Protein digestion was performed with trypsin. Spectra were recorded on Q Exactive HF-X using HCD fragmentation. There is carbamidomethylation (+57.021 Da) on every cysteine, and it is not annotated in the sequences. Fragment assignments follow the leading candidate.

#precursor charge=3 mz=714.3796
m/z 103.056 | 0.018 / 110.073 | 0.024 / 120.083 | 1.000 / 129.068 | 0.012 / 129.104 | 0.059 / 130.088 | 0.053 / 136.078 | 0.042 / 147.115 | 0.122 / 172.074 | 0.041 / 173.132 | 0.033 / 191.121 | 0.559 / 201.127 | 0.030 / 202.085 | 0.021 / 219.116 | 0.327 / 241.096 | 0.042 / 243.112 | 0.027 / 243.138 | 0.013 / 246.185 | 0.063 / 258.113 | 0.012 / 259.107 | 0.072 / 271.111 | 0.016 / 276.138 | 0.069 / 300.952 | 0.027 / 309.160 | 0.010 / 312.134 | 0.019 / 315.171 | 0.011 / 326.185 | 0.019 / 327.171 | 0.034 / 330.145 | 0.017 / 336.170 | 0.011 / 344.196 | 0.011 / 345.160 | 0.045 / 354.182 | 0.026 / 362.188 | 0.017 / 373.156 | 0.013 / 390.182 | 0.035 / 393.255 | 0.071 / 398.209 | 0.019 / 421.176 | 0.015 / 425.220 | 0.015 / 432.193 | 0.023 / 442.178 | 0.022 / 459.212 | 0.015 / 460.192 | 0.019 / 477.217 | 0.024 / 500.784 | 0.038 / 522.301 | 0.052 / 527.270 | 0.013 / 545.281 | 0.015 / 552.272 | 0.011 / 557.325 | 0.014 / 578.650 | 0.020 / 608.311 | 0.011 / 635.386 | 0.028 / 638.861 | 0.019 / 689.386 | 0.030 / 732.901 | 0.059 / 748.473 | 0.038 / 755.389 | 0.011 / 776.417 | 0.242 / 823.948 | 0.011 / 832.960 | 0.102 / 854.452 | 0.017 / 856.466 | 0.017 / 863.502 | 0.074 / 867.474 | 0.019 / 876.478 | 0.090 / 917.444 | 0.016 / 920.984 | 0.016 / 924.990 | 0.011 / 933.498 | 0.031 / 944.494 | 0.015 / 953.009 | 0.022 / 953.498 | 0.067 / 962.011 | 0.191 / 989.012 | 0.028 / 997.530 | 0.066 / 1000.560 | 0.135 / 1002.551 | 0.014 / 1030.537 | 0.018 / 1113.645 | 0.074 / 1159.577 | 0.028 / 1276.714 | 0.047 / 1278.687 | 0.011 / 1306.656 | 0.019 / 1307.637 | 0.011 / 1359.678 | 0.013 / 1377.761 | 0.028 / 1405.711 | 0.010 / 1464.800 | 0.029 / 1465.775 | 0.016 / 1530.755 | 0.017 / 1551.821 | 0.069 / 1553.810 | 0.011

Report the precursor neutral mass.
From (m/z − 1.00728) × 3 we get 2140.117 Da.

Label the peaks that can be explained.
147.12 = y1 +K, 246.19 = y2 +V, 393.26 = y3 +F, 522.30 = y4 +E, 635.39 = y5 +I, 748.47 = y6 +L, 863.50 = y7 +D, 1000.56 = y8 +H, 500.78 = y8(2+), 1113.65 = y9 +L, 557.33 = y9(2+), 1276.71 = y10 +Y, 638.86 = y10(2+), 1377.76 = y11 +T, 689.39 = y11(2+), 1464.80 = y12 +S, 732.90 = y12(2+), 1551.82 = y13 +S, 776.42 = y13(2+), 832.96 = y14(2+) +I, 876.48 = y15(2+) +S, 933.50 = y16(2+) +N, 962.01 = y17(2+) +G, 997.53 = y18(2+) +A, 219.12 = b2 +FA, 276.14 = b3 +G, 390.18 = b4 +N, 477.22 = b5 +S, 129.10 = y1-18, 130.09 = y1-17, 823.95 = y14-18(2+), 867.47 = y15-18(2+), 924.99 = y16-17(2+), 953.01 = y17-18(2+), 953.50 = y17-17(2+), 989.01 = y18-17(2+), 373.16 = b4-17, 460.19 = b5-17, 191.12 = a2, 362.19 = a4, 129.07 = internal-AG, 172.07 = internal-GN, 173.13 = internal-SI-28, 201.13 = internal-SI, 202.09 = internal-NS, 241.10 = internal-GNS-18, 243.11 = internal-AGN, 243.14 = internal-IE, 259.11 = internal-GNS, 315.17 = internal-NSI, 330.15 = internal-AGNS, 110.07 = imm H, 120.08 = imm F, 136.08 = imm Y

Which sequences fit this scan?
FAGNSISSTYLHDLIEFVK - confident

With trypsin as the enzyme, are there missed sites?
No missed cleavages.

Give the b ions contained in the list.
b2, b3, b4 and b5.

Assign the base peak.
The ion at m/z 120.083 is imm F, corresponding to the immonium ion of phenylalanine.

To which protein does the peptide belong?
Glucose-6-phosphate isomerase (pgi, A0A1D2LA04, Brochothrix thermosphacta), residues 115 to 133.